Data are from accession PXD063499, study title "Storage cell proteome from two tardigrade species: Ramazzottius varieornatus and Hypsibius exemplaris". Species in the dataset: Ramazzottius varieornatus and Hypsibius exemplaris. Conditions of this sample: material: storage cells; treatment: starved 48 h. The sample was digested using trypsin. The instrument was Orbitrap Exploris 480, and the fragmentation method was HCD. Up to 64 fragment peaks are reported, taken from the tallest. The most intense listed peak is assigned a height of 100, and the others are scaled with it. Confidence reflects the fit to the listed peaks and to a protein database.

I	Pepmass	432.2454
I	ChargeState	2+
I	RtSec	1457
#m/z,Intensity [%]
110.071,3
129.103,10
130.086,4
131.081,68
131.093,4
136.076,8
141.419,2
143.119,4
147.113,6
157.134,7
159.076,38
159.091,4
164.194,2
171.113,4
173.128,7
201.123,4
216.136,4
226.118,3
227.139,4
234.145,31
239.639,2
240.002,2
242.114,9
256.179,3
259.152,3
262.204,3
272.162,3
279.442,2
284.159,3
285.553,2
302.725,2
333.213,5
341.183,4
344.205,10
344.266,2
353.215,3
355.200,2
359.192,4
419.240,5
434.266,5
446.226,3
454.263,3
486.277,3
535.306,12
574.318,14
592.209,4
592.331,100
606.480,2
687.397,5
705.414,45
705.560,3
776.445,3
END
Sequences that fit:
- SAIGTTVSK, probability 0.99
Modifications: none; Calculated monoisotopic mass: 862.4760 Da; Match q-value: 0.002; Protein's organism: Ramazzottius varieornatus; Observed mass: 862.476 Da; Peptide ends: one end was not made by the enzyme
Peak labels:
y6: 592.331
a2: 131.081
y7: 705.414
b2: 159.076
y2: 234.145
y6-18: 574.318
y5: 535.306
y1-18: 129.103
y7-18(2+): 344.205
int(TV-28): 173.128
y1: 147.113
y7-18: 687.397
y4: 434.266
y3: 333.213
y1-17: 130.086
int(GTTV): 359.192
int(IG): 171.113
int(IG-28): 143.119
y2-18: 216.136
int(TV): 201.123
y7(2+): 353.215
b3: 272.162
y8: 776.445
y5-18(2+): 259.152